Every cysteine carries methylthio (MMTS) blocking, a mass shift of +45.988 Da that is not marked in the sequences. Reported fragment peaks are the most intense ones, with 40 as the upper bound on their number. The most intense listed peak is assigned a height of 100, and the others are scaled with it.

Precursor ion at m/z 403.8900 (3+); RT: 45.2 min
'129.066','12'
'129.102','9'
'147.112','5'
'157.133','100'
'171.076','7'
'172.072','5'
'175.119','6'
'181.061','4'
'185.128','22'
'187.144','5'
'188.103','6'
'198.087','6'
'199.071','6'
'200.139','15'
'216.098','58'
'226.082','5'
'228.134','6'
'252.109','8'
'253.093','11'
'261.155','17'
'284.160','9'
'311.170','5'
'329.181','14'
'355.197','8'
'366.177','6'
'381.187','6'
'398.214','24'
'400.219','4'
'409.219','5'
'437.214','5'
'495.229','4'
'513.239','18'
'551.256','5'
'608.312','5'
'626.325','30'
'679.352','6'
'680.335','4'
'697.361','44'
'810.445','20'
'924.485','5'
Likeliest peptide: ALTNLALDHNK
Confidence in the match: firm
Molecular formula: C52H88N16O17; Theoretical neutral mass: 1208.6513 Da; Precursor mass error: -2.6 ppm; Bonds covered: 9 of 10; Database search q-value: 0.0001; Order taken from the database: A1-L2
Ion assignments:
- 129.10: y1-H2O
- 147.11: y1
- 157.13: a2
- 185.13: b2
- 188.10: TN-CO internal
- 198.09: TN-H2O internal
- 200.14: NL-CO internal
- 216.10: TN internal
- 228.13: NL internal
- 252.11: HN internal
- 253.09: DH internal
- 261.16: y2
- 311.17: LTN-H2O internal
- 329.18: LTN internal
- 366.18: LDH internal
- 381.19: y3-NH3
- 398.21: y3
- 400.22: b4
- 437.21: ALDH internal
- 495.23: y4-H2O
- 513.24: y4
- 608.31: y5-H2O
- 626.33: y5
- 679.35: y6-H2O
- 680.34: y6-NH3
- 697.36: y6
- 810.45: y7
- 924.49: y8

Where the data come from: The sample originates from Marchantia polymorpha. The proteins were cleaved with trypsin. Measured on Orbitrap Exploris 480 (HCD).